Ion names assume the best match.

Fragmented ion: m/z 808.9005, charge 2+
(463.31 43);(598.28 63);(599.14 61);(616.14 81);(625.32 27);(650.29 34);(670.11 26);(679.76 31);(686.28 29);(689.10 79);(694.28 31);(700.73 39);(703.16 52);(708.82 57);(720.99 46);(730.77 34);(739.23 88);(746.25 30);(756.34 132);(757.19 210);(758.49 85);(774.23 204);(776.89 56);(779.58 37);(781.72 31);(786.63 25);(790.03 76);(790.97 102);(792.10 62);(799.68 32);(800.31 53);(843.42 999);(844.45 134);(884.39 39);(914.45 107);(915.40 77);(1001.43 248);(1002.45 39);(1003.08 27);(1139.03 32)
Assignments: y2 (463.31) | b6-H2O (598.28) | b6 (616.14) | y12²⁺ (700.73) | b7 (703.16) | y13-H2O²⁺ or b8-H2O (756.34) | b8-NH3 (757.19) | b8 (774.23) | y6 (843.42) | y6 iso1 (844.45) | y7 (914.45) | y7 iso1 (915.40) | y8 (1001.43) | y8 iso1 (1002.45)
Proposed sequence: SEEGNVSAPGPESK[TMT6plex] (near certain, 99%)
PTMs: a TMT 6/10/11-plex tag on K14
Calculated monoisotopic mass: 1615.7892 Da
Intensity explained: 66%
Backbone bonds with an ion: 5 of 13
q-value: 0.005
Source protein: Histone-lysine N-methyltransferase 2A (KMT2A, Q03164)
Protein positions: 1271-1284
Observed mass: 1615.786 Da
Order not shown by the fragments: S1-E2, E3-V6, P9-E12, S13-K14

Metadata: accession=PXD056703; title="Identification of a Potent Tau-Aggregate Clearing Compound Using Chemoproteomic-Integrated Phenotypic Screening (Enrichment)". Organism of origin: Homo sapiens. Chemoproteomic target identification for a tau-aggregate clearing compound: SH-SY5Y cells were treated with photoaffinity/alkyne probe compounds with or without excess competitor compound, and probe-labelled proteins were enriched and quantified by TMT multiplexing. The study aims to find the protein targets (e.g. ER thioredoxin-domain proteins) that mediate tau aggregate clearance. Experimental condition: strain: SH-SY5Y; material: cell lysate; extract: streptavidin enrichment of probe-labelled proteins. The digestion used trypsin. The fragmentation method was CID, and the measurements were made on Orbitrap Fusion Lumos. MS2 resolution: low (0.5 m/z tolerance).